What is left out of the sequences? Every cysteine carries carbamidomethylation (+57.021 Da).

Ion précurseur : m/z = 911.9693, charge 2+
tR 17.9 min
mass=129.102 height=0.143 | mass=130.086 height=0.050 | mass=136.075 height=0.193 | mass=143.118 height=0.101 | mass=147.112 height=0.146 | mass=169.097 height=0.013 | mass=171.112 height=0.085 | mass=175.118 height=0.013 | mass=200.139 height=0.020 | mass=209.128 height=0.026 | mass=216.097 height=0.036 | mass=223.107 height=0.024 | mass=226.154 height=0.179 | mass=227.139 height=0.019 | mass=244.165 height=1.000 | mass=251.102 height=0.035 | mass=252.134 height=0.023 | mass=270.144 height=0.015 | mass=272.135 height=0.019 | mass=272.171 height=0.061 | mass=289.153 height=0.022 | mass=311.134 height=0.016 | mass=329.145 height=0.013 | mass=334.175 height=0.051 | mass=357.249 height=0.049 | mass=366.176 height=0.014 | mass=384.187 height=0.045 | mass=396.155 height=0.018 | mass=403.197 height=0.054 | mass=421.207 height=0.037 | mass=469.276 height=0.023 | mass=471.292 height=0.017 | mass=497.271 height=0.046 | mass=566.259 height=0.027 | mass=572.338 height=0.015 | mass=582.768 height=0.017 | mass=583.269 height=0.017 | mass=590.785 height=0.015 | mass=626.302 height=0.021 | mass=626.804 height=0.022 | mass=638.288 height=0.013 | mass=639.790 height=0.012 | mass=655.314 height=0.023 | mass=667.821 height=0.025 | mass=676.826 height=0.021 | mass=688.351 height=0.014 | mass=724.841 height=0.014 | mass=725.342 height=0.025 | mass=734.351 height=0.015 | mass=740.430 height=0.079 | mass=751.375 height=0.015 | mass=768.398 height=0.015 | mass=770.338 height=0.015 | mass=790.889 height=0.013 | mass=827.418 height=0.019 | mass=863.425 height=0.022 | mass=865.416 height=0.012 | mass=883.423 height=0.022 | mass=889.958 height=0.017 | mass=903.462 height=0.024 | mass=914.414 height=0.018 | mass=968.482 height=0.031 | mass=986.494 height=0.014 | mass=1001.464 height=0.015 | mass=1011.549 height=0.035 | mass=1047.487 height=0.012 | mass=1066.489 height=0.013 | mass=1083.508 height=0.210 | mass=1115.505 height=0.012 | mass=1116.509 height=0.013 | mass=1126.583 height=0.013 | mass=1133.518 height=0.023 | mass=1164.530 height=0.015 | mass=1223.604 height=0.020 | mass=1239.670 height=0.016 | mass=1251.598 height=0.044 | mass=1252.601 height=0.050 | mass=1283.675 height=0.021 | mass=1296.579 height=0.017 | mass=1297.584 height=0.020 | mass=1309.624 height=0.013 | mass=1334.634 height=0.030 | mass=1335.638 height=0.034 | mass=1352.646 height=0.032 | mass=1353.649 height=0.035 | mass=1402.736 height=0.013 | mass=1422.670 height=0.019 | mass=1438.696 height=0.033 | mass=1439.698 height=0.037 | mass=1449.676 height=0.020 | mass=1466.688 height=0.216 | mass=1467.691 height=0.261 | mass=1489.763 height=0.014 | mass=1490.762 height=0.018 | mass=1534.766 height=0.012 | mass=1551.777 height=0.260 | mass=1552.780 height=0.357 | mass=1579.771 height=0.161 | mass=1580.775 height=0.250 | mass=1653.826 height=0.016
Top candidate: AVYSYLDRDPTANIPK [possible, 55%] / AVYSYLDRDPATNIPK [possible, 40%]
The order of two neighbouring residues is in doubt.
Neutral mass: 1821.924 Da
Ions assigned (first sequence):
mz,ion
244.17,y2
1552.78,a14 iso1
1467.69,b13 iso1
1551.78,a14
1580.78,b14 iso1
1466.69,b13
1083.51,b9
136.08,immonium Y
226.15,y2-H2O
1579.77,b14
147.11,y1
129.10,y1-H2O
143.12,a2
171.11,b2
740.43,y7
403.20,b4-H2O
334.18,b3
130.09,y1-NH3
357.25,y3
497.27,int(PTANI)
384.19,int(PTAN)
421.21,b4
1439.70,a13 iso1
1011.55,y9
1353.65,b12 iso1
251.10,int(YS)
1335.64,b12-H2O iso1
1438.70,a13
1352.65,b12
968.48,b8
1334.63,b12-H2O
566.26,b5-H2O
667.82,b12-H2O(2+)
223.11,int(YS-CO)
903.46,p-NH3(2+)
252.13,int(PTA-H2O)
676.83,b12(2+)
227.14,y2-NH3
272.14,int(DR)
1490.76,y13 iso1
471.29,y4
1239.67,y11
590.79,b10(2+)
270.14,int(PTA)
1489.76,y13
724.84,b13-H2O(2+)
1126.58,y10
1402.74,y12
1066.49,b9-NH3

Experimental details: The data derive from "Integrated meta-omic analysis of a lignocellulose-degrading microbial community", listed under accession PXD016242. Conditions of this sample: organism: SEM1b microbial consortium (Ruminiclostridium thermocellum, Coprothermobacter proteolyticus, Methanothermobacter thermautotrophicus and others); material: cells from culture; medium: spruce cellulose medium; time: 18 h. Digested with trypsin. Measured on Q Exactive (HCD).